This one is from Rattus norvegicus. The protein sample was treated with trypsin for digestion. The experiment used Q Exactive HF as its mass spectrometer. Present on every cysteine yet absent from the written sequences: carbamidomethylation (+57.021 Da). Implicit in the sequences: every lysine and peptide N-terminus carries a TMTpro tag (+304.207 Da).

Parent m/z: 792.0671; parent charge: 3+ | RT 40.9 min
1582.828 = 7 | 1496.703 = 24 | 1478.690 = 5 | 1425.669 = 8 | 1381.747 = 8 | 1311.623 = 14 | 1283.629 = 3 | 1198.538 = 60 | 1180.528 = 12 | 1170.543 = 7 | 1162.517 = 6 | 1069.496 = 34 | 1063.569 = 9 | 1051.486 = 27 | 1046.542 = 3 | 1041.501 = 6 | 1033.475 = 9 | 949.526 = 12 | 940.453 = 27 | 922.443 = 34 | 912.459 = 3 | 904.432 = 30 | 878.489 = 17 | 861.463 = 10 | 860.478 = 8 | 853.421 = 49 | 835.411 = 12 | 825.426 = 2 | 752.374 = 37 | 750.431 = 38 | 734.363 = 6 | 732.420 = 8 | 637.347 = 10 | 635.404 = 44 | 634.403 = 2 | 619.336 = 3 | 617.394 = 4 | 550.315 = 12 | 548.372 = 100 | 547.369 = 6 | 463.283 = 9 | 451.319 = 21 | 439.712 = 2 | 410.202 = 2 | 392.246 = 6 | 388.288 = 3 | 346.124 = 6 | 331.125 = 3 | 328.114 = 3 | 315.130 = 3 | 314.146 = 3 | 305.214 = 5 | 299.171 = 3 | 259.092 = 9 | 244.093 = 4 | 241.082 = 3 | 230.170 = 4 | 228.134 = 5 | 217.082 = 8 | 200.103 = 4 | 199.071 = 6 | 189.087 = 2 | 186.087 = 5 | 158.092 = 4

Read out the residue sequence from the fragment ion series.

The 3+ precursor at m/z 792.0671 corresponds to a neutral mass of 2373.179 Da.

Reading from the C-terminal end, the y series starts at water plus a proton (19.018):
y1 451.319: +432.301 = K(+304.21)
y2 548.372: +97.053 = P
y3 635.404: +87.032 = S
y4 750.431: +115.027 = D
y5 878.489: +128.058 = Q
y6 949.526: +71.037 = A
y7 1063.569: +114.043 = N
The last y ion falls 1310.62 short of MH+, which corresponds to residues left unassigned

b series (read from the N-terminus; start 1.007, a proton):
b1 392.246: +391.239 = S with the terminal +304.21
b2 463.283: +71.037 = A
b3 550.315: +87.032 = S
b4 637.347: +87.032 = S
b5 752.374: +115.027 = D
b6 853.421: +101.047 = T
b7 940.453: +87.032 = S
b8 1069.496: +129.043 = E
b9 1198.538: +129.042 = E
b10 1311.623: +113.085 = L/I
b11 1425.669: +114.046 = N
b12 1496.703: +71.034 = A

Assigned peptide SASSDTSEELNAQDSPK, theoretical mass 2373.179 Da. Caveat: nothing in these steps tells L from I.

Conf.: 99%
Ions assigned:
ion	m/z
internal NA-CO	158.092
internal NA	186.087
internal TS	189.087
internal DT-H2O	199.071
internal AQ	200.103
internal DT	217.082
internal LN	228.134
internal EE-H2O	241.082
internal QD	244.093
internal EE	259.092
internal LNA	299.171
whole tag	305.214
internal NAQ	314.146
internal AQD	315.130
internal SEE-H2O	328.114
internal QDS	331.125
internal SEE	346.124
b1+	392.246
y1+	451.319
b2+	463.283
y2+	548.372
b3+	550.315
y3-H2O+	617.394
b4-H2O+	619.336
y3+	635.404
b4+	637.347
y4-H2O+	732.420
b5-H2O+	734.363
y4+	750.431
b5+	752.374
a6+	825.426
b6-H2O+	835.411
b6+	853.421
y5-H2O+	860.478
y5-NH3+	861.463
y5+	878.489
y14-NH3++	904.432
a7+	912.459
b7-H2O+	922.443
b7+	940.453
y6+	949.526
a8+	1041.501
y7-NH3+	1046.542
b8-H2O+	1051.486
y7+	1063.569
b8+	1069.496
a9+	1170.543
b9-H2O+	1180.528
b9+	1198.538
a10+	1283.629
b10+	1311.623
b11+	1425.669
b12-H2O+	1478.690
b12+	1496.703